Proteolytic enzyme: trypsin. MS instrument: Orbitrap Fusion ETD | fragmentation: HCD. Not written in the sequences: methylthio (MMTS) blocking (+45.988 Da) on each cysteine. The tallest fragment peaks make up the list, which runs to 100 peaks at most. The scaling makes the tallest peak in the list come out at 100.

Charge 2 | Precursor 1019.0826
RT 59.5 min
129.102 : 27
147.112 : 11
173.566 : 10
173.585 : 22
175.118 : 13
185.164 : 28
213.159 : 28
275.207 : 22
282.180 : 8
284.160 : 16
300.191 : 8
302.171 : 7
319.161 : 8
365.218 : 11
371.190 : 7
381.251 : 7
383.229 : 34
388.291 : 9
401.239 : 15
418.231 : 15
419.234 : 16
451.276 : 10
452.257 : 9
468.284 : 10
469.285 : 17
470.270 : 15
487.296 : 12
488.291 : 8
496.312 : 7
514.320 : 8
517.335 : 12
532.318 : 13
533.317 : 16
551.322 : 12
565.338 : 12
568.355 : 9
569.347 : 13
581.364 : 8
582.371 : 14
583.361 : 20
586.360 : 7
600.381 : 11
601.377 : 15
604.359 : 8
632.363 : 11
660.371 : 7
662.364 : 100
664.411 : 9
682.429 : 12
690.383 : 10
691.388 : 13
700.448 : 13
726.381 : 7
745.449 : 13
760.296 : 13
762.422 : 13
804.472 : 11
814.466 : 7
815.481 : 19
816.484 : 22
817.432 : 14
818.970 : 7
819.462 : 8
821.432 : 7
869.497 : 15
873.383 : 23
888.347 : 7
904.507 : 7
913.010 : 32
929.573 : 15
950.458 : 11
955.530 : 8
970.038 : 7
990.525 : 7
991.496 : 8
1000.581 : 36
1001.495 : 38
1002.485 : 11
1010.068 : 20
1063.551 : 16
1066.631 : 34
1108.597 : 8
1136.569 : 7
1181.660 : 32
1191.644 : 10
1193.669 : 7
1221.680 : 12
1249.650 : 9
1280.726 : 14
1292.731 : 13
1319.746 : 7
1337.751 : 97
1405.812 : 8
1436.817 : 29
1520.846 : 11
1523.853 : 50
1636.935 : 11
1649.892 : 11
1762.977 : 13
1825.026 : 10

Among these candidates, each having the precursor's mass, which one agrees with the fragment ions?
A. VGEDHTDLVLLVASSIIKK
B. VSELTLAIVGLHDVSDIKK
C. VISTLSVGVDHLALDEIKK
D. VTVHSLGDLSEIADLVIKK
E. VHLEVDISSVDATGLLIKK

C
Number of matched b and y ions: 5 for A, 5 for B, 31 for C, 7 for D and 5 for E.

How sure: very high
Matched peaks:
y1-H2O 129.10
y1 147.11
a2 185.16
b2 213.16
y2 275.21
b3-H2O 282.18
int. IST-H2O 284.16
b3 300.19
int. IST 302.17
b4-H2O 383.23
y3 388.29
b4 401.24
b5-H2O 496.31
b5 514.32
y4 517.34
y5 632.36
y12-H2O^2+ 660.37
y6 745.45
y14^2+ 762.42
y7 816.48
y15^2+ 818.97
y16^2+ 869.50
y17-NH3^2+ 904.51
y17^2+ 913.01
y8 929.57
p-H2O^2+ 1010.07
y9 1066.63
b11 1108.60
y10 1181.66
b12 1221.68
y11 1280.73
b13 1292.73
y12-H2O 1319.75
y12 1337.75
b14 1405.81
y13 1436.82
b15 1520.85
y14 1523.85
y15 1636.94
b16 1649.89
b17 1762.98
y17 1825.03